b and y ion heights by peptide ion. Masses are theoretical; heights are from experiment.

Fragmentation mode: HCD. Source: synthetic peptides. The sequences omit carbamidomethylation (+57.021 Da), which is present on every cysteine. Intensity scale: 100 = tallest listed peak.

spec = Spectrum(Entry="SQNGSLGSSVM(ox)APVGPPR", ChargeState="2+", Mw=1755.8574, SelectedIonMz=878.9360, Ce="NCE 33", productMz=[175.119,216.098,272.172,330.141,369.224,387.162,426.246,474.194,622.367,644.300,693.404,835.420,840.440,939.508,1026.540,1113.572,1170.594,1283.678,1370.710,1427.731,1541.774], i=[39,47,3,8,19,8,36,4,58,3,31,5,25,12,31,30,100,26,9,11,9], assignment=["y1+","b2+","y2+","b3+","y3+","b4+","y4+","b5+","y6+","b7+","y7+","y17++","y8+","y9+","y10+","y11+","y12+","y13+","y14+","y15+","y16+"])

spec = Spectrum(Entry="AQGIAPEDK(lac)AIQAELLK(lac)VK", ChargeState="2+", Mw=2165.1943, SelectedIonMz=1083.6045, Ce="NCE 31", productMz=[147.113,200.103,246.181,257.124,370.208,441.246,446.297,527.264,538.298,557.348,559.381,583.806,667.341,672.465,750.438,782.368,801.508,863.485,872.545,899.004,961.017,982.484,984.057,1000.604,1053.521,1113.688,1184.725,1294.664,1384.841,1494.743,1499.868,1607.828,1628.911,1725.963,1797.000], i=[25,73,33,82,45,45,30,8,5,2,11,10,5,13,3,4,6,89,31,67,1,8,2,47,13,24,34,1,12,1,6,2,2,100,25], assignment=["y1+","b2+","y2+","b3+","b4+","b5+","y3+","b10++","b6+","y9++","y4+","b11++","b7+","y5+","y12++","b8+","y6+","y14++","y7+","y15++","b17++","b9+","y17++","y8+","b10+","y9+","y10+","b12+","y11+","b14+","y12+","b15+","y13+","y14+","y15+"])

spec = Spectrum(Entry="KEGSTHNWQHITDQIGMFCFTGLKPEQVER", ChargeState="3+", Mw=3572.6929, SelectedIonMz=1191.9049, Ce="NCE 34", productMz=[175.119,531.289,757.384,885.479,1055.584,1156.632,1303.700,1463.731,1798.861], i=[34,15,100,27,35,28,26,26,13], assignment=["y1+","y4+","y6+","y7+","y9+","y10+","y11+","y12+","y15+"])

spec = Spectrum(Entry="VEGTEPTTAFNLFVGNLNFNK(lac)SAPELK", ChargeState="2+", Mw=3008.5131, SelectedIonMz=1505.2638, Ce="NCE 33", productMz=[147.113,229.118,260.197,286.140,387.187,486.292,516.230,557.329,644.361,815.378,844.477,886.415,958.520,1033.484,1105.589,1147.527,1219.632,1260.611,1332.716,1407.679,1446.759,1503.780,1602.849,1749.917,1863.001,1977.044], i=[4,11,31,4,3,100,5,25,38,4,19,6,22,4,16,3,21,5,11,3,8,47,23,16,6,5], assignment=["y1+","b2+","y2+","b3+","b4+","y4+","b5+","y5+","y6+","b8+","y7+","b9+","y8+","b10+","y9+","b11+","y10+","b12+","y11+","b13+","y12+","y13+","y14+","y15+","y16+","y17+"])

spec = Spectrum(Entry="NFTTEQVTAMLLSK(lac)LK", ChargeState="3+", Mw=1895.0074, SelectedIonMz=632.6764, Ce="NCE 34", productMz=[147.113,260.197,262.119,330.718,363.166,460.313,464.214,547.345,593.257,660.429,721.315,773.513,820.384,904.554,921.431,975.591,992.468,1076.638,1123.509,1175.707], i=[15,24,27,3,8,28,3,88,8,100,18,63,9,42,4,33,9,33,5,6], assignment=["y1+","y2+","b2+","y5++","b3+","y3+","b4+","y4+","b5+","y5+","b6+","y6+","b7+","y7+","b8+","y8+","b9+","y9+","b10+","y10+"])

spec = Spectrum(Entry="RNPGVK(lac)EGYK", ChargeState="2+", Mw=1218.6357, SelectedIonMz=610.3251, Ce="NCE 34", productMz=[147.113,271.151,310.176,362.709,367.198,427.230,455.741,475.253,496.240,524.294,696.356,724.410,853.453,910.474,949.499,1063.542,1073.537], i=[35,9,8,2,13,3,2,2,6,8,4,7,12,20,100,2,14], assignment=["y1+","b2+","y2+","b6++","y3+","b7++","b8++","y8++","y4+","b5+","y5+","b6+","b7+","b8+","y8+","y9+","b9+"])

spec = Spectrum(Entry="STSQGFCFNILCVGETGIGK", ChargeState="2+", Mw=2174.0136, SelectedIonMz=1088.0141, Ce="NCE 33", productMz=[147.113,189.087,204.134,317.218,374.240,404.178,461.199,475.287,604.330,661.352,760.420,768.298,920.451,1029.409,1033.535,1142.494,1146.619,1260.662,1407.730,1567.761,1714.829], i=[27,30,56,15,35,4,11,55,13,100,41,5,79,3,89,8,24,34,25,24,5], assignment=["y1+","b2+","y2+","y3+","y4+","b4+","b5+","y5+","y6+","y7+","y8+","b7+","y9+","b9+","y10+","b10+","y11+","y12+","y13+","y14+","y15+"])

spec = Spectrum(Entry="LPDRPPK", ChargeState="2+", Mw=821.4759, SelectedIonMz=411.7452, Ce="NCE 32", productMz=[147.113,211.144,244.166,249.163,326.171,341.218,482.272,497.319,612.346,709.399], i=[6,35,3,1,58,4,13,50,100,20], assignment=["y1+","b2+","y2+","y4++","b3+","y3+","b4+","y4+","y5+","y6+"])

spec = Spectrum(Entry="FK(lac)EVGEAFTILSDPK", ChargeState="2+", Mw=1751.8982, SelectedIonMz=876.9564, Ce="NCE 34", productMz=[147.113,244.166,348.192,359.193,446.225,477.234,559.309,576.303,672.393,762.367,773.440,833.404,920.509,991.546,1120.589,1177.610,1276.678,1405.721], i=[20,94,100,7,15,76,27,4,10,2,11,3,12,12,8,40,22,19], assignment=["y1+","y2+","b2+","y3+","y4+","b3+","y5+","b4+","y6+","b6+","y7+","b7+","y8+","y9+","y10+","y11+","y12+","y13+"])

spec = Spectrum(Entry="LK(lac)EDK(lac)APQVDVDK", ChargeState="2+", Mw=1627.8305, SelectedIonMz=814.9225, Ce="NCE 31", productMz=[147.113,262.140,314.207,361.208,400.711,443.250,476.235,558.277,575.304,577.309,658.322,703.362,758.380,758.393,800.415,829.430,871.452,926.483,1071.568,1153.610,1186.595,1268.637,1315.638,1367.705,1515.754], i=[14,23,77,9,1,21,36,13,15,1,1,3,13,13,100,12,44,1,16,1,24,1,55,1,1], assignment=["y1+","y2+","b2+","y3+","y7++","b3+","y4+","b4+","y5+","b9++","y11++","y6+","y12++","b5+","y7+","b6+","y8+","b7+","y9+","b9+","y10+","b10+","y11+","b11+","y12+"])

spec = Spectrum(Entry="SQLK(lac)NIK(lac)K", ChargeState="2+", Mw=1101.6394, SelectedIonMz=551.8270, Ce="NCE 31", productMz=[147.113,216.098,265.153,329.182,347.229,387.740,444.282,460.313,508.311,529.298,574.356,643.341,756.425,774.472,887.556,956.541], i=[42,100,1,18,38,3,8,12,1,7,38,3,4,54,66,2], assignment=["y1+","b2+","b4++","b3+","y2+","y5++","y6++","y3+","y7++","b4+","y4+","b5+","b6+","y5+","y6+","b7+"])

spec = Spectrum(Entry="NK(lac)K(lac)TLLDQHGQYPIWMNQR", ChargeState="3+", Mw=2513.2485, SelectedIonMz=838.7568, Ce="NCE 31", productMz=[175.119,258.145,303.178,315.166,367.674,417.220,472.742,479.266,515.282,543.295,548.261,554.274,616.330,640.336,715.343,729.414,734.340,779.373,836.886,842.498,847.424,893.428,944.477,949.970,957.525,1000.494,1049.525,1085.584,1100.552,1106.546,1107.540,1170.576,1200.610,1222.643,1235.599,1292.620,1407.723,1429.679,1557.738,1672.765,1785.849], i=[25,2,6,91,1,14,18,1,56,1,21,3,18,1,25,8,50,10,26,2,8,30,100,33,1,60,1,1,61,3,35,2,1,1,13,57,3,13,4,6,1], assignment=["y1+","b3++","y2+","b2+","y5++","y3+","y7++","b7++","b3+","b8++","y4+","y8++","b4+","b10++","y11++","b5+","y5+","y12++","y13++","b6+","y6+","y14++","y7+","y15++","b7+","y16++","b16++","b8+","y17++","b17++","y8+","b18++","y18++","b9+","y9+","y10+","b11+","y11+","y12+","y13+","y14+"])